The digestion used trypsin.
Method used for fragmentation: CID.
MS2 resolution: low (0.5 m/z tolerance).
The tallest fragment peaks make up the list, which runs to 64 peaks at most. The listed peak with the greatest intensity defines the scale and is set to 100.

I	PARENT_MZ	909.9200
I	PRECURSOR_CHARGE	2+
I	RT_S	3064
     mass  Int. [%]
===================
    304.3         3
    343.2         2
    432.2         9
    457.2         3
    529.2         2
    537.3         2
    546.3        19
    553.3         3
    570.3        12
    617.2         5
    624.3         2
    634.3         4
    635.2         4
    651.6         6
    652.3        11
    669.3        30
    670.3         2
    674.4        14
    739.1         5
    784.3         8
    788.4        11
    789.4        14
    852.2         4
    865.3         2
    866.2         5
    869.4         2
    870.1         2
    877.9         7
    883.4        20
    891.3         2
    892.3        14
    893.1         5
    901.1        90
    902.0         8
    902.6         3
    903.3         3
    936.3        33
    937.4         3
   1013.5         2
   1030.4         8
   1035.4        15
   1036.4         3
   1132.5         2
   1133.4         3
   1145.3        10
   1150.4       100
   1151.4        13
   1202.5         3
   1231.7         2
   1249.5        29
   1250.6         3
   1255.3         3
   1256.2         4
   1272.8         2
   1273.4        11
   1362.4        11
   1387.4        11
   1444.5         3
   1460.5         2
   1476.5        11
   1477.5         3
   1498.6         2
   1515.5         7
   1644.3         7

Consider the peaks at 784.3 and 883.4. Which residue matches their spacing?
Measured gap 99.1 versus residue mass 99.1: a match to valine (V).

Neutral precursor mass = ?
The calculation (m/z − 1.00728) × 2 returns 1817.825 Da.

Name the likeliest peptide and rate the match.
- DQVNLVDVM(ox)DGANGAER | 99%

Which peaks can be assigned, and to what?
y(2): 304.3
b(3): 343.2
y(4): 432.2
b(4): 457.2
y(5)-NH3: 529.2
y(5): 546.3
b(5)-NH3: 553.3
b(5): 570.3
y(6): 617.2
b(6)-NH3: 652.3
b(6): 669.3
b(6) isotope: 670.3
y(7): 674.4
y(14)++: 739.1
b(7): 784.3
y(15)++: 788.4
y(8): 789.4
b(8)-H2O: 865.3
b(8)-NH3: 866.2
b(8): 883.4
p-H2O++: 901.1
y(9): 936.3
y(9) isotope: 937.4
b(9)-NH3: 1013.5
b(9): 1030.4
y(10): 1035.4
y(10) isotope: 1036.4
y(11)-H2O: 1132.5
y(11)-NH3: 1133.4
b(10): 1145.3
y(11): 1150.4
y(11) isotope: 1151.4
b(11): 1202.5
y(12): 1249.5
y(12) isotope: 1250.6
b(12): 1273.4
y(13): 1362.4
b(13): 1387.4
b(14): 1444.5
y(14): 1476.5
y(14) isotope: 1477.5
b(15)-NH3: 1498.6
b(15): 1515.5